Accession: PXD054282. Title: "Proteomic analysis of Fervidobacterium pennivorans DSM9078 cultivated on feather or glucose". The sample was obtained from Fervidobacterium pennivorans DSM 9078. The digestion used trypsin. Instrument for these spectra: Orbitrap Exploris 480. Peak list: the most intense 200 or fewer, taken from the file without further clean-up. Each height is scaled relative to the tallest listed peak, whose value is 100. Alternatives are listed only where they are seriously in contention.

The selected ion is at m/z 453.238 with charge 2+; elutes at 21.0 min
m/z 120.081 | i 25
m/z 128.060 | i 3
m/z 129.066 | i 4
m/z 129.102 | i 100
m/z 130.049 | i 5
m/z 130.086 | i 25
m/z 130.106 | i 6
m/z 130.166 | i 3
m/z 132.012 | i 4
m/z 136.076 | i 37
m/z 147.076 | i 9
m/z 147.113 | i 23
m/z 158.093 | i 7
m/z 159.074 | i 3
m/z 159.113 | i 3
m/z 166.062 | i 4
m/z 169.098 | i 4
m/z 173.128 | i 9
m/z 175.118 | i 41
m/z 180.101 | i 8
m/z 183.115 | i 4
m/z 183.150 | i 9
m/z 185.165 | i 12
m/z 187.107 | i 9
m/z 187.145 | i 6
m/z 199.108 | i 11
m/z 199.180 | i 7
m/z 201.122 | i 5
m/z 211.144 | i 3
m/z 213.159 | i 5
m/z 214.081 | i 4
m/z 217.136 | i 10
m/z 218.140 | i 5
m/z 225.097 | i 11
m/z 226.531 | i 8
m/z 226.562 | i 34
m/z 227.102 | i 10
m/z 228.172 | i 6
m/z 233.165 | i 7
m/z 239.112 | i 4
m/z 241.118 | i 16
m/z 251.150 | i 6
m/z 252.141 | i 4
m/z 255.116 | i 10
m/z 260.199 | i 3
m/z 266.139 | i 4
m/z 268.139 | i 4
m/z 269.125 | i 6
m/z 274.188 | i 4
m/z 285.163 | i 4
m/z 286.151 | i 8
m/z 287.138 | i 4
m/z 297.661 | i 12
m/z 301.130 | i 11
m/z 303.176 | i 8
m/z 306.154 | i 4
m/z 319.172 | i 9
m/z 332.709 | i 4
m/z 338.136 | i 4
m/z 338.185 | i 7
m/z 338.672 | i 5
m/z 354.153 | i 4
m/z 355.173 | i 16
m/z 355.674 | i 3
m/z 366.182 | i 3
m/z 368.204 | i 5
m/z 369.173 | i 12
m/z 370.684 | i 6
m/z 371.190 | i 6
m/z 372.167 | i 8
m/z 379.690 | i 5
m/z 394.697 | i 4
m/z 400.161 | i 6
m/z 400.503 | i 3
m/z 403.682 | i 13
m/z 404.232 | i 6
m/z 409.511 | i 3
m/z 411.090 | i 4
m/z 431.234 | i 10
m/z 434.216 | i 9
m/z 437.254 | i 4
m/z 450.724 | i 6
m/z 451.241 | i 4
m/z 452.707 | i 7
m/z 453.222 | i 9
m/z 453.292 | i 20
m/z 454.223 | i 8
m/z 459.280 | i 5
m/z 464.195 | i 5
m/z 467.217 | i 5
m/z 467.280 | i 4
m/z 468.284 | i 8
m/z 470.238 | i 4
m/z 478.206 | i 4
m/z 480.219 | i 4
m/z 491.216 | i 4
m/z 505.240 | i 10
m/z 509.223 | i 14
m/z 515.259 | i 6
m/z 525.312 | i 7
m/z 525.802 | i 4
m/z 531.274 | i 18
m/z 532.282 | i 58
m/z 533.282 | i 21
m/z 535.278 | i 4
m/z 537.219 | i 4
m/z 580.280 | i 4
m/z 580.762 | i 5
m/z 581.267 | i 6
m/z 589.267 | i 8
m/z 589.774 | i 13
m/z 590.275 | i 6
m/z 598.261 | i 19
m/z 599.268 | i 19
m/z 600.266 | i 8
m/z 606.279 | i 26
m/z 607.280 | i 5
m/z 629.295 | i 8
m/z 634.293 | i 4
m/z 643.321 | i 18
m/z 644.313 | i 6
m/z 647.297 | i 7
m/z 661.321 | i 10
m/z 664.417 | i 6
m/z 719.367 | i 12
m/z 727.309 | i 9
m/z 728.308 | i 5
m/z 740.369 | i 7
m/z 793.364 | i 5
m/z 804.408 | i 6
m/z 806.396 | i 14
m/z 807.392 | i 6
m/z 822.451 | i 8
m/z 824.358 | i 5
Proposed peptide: VSITADSGR 90%
PTMs: none
Calculated mass: 904.4614 Da
Share of listed intensity explained: 12%
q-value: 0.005
Source protein: tRNA threonylcarbamoyladenosine biosynthesis protein TsaE (Ferpe_0207, H9UA15)
Protein's organism: Fervidobacterium pennivorans
Precursor neutral mass: 904.461 Da
Residues the ladder does not order: A5-D6, S7-G8
Annotated peaks: 175.118 y1 +R, 319.172 y3 +SG, 505.240 y5 +AD, 606.279 y6 +T, 719.367 y7 +I, 806.396 y8 +S, 187.107 b2 +VS, 158.093 y1-NH3, 394.697 y8-H2O 2+, 169.098 b2-H2O, 159.113 a2, 607.280 y6 isotope, 807.392 y8 isotope